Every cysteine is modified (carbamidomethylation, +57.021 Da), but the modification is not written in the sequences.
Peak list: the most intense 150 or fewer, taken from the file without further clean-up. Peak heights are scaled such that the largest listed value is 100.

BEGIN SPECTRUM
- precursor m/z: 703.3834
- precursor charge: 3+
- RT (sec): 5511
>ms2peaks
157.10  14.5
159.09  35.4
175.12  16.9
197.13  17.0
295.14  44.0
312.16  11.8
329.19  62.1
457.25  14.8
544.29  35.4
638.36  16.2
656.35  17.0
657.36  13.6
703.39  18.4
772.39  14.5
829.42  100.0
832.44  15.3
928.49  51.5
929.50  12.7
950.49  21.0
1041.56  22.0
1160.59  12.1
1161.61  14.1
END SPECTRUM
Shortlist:
  QIAETLPGASVLVGDLSQPGR (highly likely, 90%)
Modifications: none
Monoisotopic mass: 2107.1273 Da
Share of listed intensity explained: 76%
Backbone bonds with an ion: 9 of 20
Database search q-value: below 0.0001
Precursor neutral mass: 2107.128 Da
Fragment assignments: 829.42 is y8; 329.19 is y3; 928.49 is y9; 544.29 is y5; 1041.56 is y10; 950.49 is b10-H2O; 703.39 is parent(3+); 656.35 is b6; 175.12 is y1; 638.36 is b6-H2O; 457.25 is y4; 157.10 is int(VG); 772.39 is y7; 657.36 is b6+i; 929.50 is y9+i; 312.16 is y3-NH3

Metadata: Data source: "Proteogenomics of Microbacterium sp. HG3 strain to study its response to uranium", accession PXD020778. Species sampled: Microbacterium sp. Conditions of this sample: strain: HG3. Protease used: trypsin. Instrument | Q Exactive HF.